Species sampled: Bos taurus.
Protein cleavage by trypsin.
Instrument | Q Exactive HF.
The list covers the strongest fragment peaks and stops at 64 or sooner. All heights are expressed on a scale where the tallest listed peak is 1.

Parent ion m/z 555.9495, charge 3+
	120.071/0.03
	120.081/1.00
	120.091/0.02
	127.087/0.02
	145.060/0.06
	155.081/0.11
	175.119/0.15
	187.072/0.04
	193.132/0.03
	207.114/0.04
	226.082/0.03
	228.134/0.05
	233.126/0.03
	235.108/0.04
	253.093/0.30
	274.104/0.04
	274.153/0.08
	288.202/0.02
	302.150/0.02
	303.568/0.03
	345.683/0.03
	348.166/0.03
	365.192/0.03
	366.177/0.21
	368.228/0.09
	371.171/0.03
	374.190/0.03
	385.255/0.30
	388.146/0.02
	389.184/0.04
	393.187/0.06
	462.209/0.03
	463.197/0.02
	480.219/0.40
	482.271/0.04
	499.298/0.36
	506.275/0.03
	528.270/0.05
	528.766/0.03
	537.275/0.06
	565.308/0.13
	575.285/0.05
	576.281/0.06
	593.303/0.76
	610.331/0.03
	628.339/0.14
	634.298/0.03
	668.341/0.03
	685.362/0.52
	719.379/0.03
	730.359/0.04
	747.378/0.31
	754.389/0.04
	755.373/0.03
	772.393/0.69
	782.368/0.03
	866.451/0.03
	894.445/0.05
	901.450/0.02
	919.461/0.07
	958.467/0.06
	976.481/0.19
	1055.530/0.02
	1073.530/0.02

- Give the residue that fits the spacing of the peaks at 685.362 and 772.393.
  Difference 87.031, in line with serine (S) (residue mass 87.032).

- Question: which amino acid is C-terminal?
  That is arginine (R).

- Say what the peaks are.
  * 175.119 = y(1)
* 288.202 = y(2)
* 385.255 = y(3)
* 193.132 = y(3)^2
* 499.298 = y(4)
* 628.339 = y(5)
* 685.362 = y(6)
* 772.393 = y(7)
* 919.461 = y(8)
* 976.481 = y(9)
* 1073.530 = y(10)
* 537.275 = y(10)^2
* 253.093 = b(2)
* 366.177 = b(3)
* 480.219 = b(4)
* 593.303 = b(5)
* 345.683 = b(6)^2
* 747.378 = b(7)
* 374.190 = b(7)^2
* 894.445 = b(8)
* 368.228 = y(3)-NH3
* 482.271 = y(4)-NH3
* 610.331 = y(5)-H2O
* 668.341 = y(6)-NH3
* 754.389 = y(7)-H2O
* 755.373 = y(7)-NH3
* 901.450 = y(8)-H2O
* 958.467 = y(9)-H2O
* 1055.530 = y(10)-H2O
* 528.270 = y(10)-H2O^2
* 348.166 = b(3)-H2O
* 462.209 = b(4)-H2O
* 463.197 = b(4)-NH3
* 576.281 = b(5)-NH3
* 565.308 = a(5)
* 719.379 = a(7)
* 866.451 = a(8)
* 127.087 = internal PG-CO
* 145.060 = internal SG
* 155.081 = internal PG
* 187.072 = internal GE
* 207.114 = internal FS-CO
* 228.134 = internal IN
* 235.108 = internal FS
* 274.104 = internal SGE
* 302.150 = internal PGF
* 365.192 = internal HIN
* 388.146 = internal SGEN
* 389.184 = internal PGFS
* 120.081 = imm F

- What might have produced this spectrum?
  1) DHINLPGFSGENPLR - 0.99